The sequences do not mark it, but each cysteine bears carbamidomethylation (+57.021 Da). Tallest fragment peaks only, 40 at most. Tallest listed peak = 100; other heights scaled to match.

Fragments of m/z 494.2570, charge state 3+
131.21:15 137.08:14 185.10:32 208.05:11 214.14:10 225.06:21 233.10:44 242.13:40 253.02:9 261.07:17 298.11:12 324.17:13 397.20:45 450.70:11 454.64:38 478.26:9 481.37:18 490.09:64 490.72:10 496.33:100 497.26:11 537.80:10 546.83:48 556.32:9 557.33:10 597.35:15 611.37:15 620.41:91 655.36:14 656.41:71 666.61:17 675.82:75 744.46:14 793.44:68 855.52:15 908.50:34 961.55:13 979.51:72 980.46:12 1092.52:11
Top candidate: LQFIADHCPTLR[Label:13C(6)15N(4)]
Reliability: confident, 99%
Theoretical neutral mass: 1479.7532 Da
Precursor error: -2.7 ppm
Explained intensity: 72%
Bond coverage: 8 of 11
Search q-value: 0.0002
Protein: COP9 signalosome complex subunit 1 (GPS1, Q13098)
Protein positions: 60-71
Species: Homo sapiens
Observed mass: 1479.749 Da
Residues whose order the peaks leave open: L1-Q2, P9-L11
Explained peaks: 185.10 is y1; 496.33 is y4; 656.41 is y5; 793.44 is y6; 397.20 is y6++; 908.50 is y7; 454.64 is y7++; 979.51 is y8; 490.09 is y8++; 1092.52 is y9; 546.83 is y9++; 620.41 is y10++; 242.13 is b2; 478.26 is y4-H2O; 481.37 is y8-H2O++; 537.80 is y9-H2O++; 611.37 is y10-H2O++; 225.06 is b2-NH3; 556.32 is b5-NH3; 214.14 is a2; 497.26 is y4 isotope; 980.46 is y8 isotope

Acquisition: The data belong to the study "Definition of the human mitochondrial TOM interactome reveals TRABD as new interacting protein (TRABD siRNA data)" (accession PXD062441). The sample derives from Homo sapiens. SILAC-labelled HEK293 Flp-In T-REx cells, siRNA knockdown for 72 h, equal lysate amounts mixed, urea lysis, reduction/alkylation, tryptic in-solution digestion; Vanquish Neo UHPLC coupled to Orbitrap Ascend Tribrid. Sample details: strain: HEK293 Flp-In T-REx; material: whole cell lysate; medium: SILAC DMEM high glucose with 10% dialyzed FBS; time: 72 h after siRNA transfection; silac mix: TRABD siRNA versus non-targeting siRNA. The peptides result from digestion with trypsin. Acquired on Orbitrap Ascend with HCD. MS2 resolution: low (0.5 m/z tolerance).